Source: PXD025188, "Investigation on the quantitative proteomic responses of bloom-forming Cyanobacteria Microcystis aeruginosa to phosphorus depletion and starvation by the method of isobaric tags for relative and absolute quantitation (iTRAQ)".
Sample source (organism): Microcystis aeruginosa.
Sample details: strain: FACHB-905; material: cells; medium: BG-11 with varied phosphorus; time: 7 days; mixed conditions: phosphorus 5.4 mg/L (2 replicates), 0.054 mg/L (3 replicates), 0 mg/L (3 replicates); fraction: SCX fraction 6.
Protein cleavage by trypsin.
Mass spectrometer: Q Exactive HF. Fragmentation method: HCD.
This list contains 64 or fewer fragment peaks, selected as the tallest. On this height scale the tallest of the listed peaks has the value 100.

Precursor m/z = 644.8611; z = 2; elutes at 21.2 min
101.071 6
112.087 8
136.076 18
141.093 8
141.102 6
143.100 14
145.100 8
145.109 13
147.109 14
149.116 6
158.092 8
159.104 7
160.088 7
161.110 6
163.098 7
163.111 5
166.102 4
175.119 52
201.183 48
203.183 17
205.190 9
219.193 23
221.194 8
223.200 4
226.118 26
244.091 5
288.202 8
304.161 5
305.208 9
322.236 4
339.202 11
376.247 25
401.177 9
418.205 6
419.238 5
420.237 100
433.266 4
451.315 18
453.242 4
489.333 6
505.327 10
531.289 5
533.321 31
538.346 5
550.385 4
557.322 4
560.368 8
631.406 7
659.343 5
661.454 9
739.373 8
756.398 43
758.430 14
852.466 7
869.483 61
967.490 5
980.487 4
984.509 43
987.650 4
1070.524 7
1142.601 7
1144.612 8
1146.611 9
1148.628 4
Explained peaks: {"175.119": "y1 +R", "304.161": "y2 +E", "418.205": "y3 +N", "531.289": "y4 +I", "659.343": "y5 +Q", "756.398": "y6 +P", "869.483": "y7 +L", "420.237": "b1 +(+304.21)-D", "533.321": "b2 +L", "758.430": "b4 +PQ", "158.092": "y1-NH3", "401.177": "y3-NH3", "739.373": "y6-NH3", "852.466": "y7-NH3", "505.327": "a2", "226.118": "PQ internal", "244.091": "NE internal", "339.202": "LPQ internal", "453.242": "PQIN internal", "101.071": "imm. Q", "112.087": "imm. R-NH3"}
Possible identities: {"(+304.21)-DLPQINER": "almost certain"}
Chemical formula: C48[13C]7H93N16[15N]O18; Precursor error: -1.0 ppm; Matched intensity: 49%; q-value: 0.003; Protein match: Translation initiation factor IF-3 (infC, B0JKQ1); Protein positions: 10-17; Protein's organism: Microcystis aeruginosa; Order taken from the database: none